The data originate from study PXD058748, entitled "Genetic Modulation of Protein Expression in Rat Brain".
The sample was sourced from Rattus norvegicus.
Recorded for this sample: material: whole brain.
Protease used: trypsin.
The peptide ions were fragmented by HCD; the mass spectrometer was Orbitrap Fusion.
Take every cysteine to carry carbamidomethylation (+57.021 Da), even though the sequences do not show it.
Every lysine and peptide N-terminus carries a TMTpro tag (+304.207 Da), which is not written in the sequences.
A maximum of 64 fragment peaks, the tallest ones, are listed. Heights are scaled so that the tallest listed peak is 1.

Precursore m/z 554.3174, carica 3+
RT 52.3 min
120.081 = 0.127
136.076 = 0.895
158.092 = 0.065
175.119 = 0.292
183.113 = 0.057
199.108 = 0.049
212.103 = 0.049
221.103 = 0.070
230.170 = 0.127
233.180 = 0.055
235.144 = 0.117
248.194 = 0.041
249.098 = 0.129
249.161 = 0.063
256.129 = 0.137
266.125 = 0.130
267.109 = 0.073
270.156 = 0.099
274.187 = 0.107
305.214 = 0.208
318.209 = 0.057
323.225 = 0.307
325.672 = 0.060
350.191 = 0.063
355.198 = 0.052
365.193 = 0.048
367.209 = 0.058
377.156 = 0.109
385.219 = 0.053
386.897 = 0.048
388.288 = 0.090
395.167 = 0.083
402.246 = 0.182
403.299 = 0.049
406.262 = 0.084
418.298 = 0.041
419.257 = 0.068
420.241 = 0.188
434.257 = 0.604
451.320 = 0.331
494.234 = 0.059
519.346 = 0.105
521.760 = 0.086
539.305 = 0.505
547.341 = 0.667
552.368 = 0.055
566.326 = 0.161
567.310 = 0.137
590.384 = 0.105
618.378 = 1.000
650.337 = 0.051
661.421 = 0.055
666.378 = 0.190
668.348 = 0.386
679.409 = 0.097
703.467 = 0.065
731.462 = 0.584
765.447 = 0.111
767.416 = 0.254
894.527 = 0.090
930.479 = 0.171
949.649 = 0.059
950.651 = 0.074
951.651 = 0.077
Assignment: ELALYVEHQVR - confident
Modified residues: only the fixed ones
Chemical formula: C69[13C]7H122N18[15N]2O21
Monoisotopic mass: 1659.9269 Da
Precursor mass error: +2.1 ppm
Cleavages seen: 10 of 10
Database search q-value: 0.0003
Protein's organism: Rattus norvegicus
Measured neutral mass: 1659.930 Da
Order taken from the database: none
Assigned peaks: immonium Y at 136.076 | y(1)-NH3 at 158.092 | y(1) at 175.119 | EH-H2O internal at 249.098 | HQ internal at 266.125 | EH internal at 267.109 | y(4) 2+ at 270.156 | y(2) at 274.187 | intact tag at 305.214 | y(5)-H2O 2+ at 325.672 | HQV internal at 365.193 | EHQ-H2O internal at 377.156 | y(3)-NH3 at 385.219 | EHQ internal at 395.167 | y(3) at 402.246 | a(1) at 406.262 | b(1) at 434.257 | VEHQ internal at 494.234 | a(2) at 519.346 | y(4) at 539.305 | b(2) at 547.341 | a(3) at 590.384 | b(3) at 618.378 | y(5)-H2O at 650.337 | y(5) at 668.348 | a(4) at 703.467 | b(4) at 731.462 | y(6) at 767.416 | b(5) at 894.527 | y(7) at 930.479